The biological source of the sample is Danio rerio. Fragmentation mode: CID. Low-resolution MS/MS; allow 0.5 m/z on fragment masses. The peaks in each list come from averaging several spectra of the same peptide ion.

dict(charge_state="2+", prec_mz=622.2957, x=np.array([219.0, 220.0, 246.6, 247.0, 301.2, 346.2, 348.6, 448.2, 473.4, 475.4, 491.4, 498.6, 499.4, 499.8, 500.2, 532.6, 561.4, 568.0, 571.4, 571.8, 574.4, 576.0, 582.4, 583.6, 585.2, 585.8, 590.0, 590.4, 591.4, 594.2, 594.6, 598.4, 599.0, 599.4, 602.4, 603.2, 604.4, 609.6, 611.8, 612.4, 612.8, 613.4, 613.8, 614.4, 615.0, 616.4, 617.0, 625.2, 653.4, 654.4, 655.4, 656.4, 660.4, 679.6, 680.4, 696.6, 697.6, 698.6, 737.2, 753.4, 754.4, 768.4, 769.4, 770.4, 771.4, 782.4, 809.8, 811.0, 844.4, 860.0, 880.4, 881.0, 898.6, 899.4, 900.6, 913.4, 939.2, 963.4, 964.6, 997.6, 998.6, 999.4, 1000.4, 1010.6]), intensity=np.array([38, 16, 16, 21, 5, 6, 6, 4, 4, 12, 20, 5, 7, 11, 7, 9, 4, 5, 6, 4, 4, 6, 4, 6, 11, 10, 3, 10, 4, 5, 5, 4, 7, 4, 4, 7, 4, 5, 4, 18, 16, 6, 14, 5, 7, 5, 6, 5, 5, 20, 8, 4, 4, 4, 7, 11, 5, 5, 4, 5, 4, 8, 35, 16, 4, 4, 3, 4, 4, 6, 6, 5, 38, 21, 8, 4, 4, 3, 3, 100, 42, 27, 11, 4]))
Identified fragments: 491.4 = y5 | 654.4 = y6 | 769.4 = y7 | 898.6 = y8 | 997.6 = y9 | 475.4 = b4 | 590.4 = b5 | 753.4 = b6 | 1010.6 = b9 | 473.4 = y5-H2O | 591.4 = b5 13C | 655.4 = y6 13C | 770.4 = y7 13C | 899.4 = y8 13C | 998.6 = y9 13C
Best hit: FVVEDYDAASK
Est. probability: 99%
Lower-ranked matches: none in contention
Mods: none; Theoretical neutral mass: 1242.5768 Da; Order not fixed by the main ion series: F1-V2, D7-A9, S10-K11